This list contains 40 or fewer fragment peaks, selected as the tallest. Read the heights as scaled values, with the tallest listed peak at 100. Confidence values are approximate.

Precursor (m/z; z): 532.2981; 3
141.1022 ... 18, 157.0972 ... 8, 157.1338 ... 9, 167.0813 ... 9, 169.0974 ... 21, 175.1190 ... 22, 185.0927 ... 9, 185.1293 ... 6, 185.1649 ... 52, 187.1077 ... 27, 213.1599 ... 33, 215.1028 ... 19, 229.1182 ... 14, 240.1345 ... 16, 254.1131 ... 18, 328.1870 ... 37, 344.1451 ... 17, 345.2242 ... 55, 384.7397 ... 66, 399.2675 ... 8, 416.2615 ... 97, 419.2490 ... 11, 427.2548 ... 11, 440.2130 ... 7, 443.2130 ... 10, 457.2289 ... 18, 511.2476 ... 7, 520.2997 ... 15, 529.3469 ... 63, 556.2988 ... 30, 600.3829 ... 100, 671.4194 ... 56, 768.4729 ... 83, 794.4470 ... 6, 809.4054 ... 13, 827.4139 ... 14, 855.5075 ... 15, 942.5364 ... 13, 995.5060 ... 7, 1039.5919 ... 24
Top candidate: VLDVEPSSPAALAGLR
Match confidence: 0.99
Modified residues: none
Cleavages seen: 13 of 15
From protein: Golgi reassembly-stacking protein 1 (GORASP1, Q9BQQ3)
Organism: Homo sapiens
Observed mass: 1593.872 Da
Residues the ladder does not order: V1-L2, G14-L15
Assignments:
600.38,y6
416.26,y4
768.47,y8
384.74,y8^2+
529.35,y5
671.42,y7
345.22,y3
185.16,a2
328.19,b3
213.16,b2
556.30,b5
187.11,internal DV-CO
1039.59,y11
175.12,y1
169.10,internal PA
215.10,internal DV
141.10,internal PA-CO
457.23,internal LDVE
344.15,internal DVE
240.13,internal PAA
520.30,y11^2+
855.51,y9
827.41,b8
229.12,internal LD
809.41,b8-H2O
942.54,y10
427.25,b4
419.25,y9-H2O^2+
185.09,internal PS
157.13,internal AL-CO
167.08,internal PS-H2O
157.10,internal PS-CO
440.21,internal PSSPA
511.25,internal PSSPAA
995.51,b10
185.13,internal AL

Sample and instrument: Sample species: Homo sapiens. Fragment ions were generated by HCD.